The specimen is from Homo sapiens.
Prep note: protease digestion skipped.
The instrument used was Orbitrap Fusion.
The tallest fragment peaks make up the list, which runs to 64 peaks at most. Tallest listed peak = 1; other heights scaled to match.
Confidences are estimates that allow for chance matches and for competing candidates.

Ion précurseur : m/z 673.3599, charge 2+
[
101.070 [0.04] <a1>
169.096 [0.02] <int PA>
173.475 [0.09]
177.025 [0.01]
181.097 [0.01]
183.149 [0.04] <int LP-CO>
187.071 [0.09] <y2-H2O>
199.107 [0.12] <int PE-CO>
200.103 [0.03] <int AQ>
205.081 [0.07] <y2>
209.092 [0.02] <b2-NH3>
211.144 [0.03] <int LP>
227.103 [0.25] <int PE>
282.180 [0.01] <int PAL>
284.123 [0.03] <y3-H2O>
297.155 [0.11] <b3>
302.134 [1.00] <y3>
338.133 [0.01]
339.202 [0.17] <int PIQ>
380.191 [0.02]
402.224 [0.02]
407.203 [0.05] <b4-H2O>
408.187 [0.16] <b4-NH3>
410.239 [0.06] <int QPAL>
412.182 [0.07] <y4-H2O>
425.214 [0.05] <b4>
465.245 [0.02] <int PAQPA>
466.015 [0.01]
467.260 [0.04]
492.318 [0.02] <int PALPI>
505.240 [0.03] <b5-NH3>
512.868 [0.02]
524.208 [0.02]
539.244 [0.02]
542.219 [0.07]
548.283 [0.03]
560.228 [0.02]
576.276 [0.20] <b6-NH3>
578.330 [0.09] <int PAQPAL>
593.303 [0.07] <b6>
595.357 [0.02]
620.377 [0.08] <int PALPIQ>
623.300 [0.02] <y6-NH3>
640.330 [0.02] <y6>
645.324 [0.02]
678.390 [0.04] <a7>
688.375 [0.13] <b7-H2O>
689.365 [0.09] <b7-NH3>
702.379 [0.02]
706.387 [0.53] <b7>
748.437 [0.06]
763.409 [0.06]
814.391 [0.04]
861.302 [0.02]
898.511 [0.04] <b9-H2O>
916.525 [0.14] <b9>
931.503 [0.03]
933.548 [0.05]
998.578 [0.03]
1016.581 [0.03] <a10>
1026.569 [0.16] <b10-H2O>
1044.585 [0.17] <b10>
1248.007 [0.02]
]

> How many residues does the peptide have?
It contains 13 residues.

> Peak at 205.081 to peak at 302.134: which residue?
The gap is 97.053, which matches proline (P), residue mass 97.053.

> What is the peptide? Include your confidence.
QPAQPALPIQPEG [near certain, 99%]

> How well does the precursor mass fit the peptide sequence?
A theoretical m/z of 673.3592 puts the error at +1.1 ppm.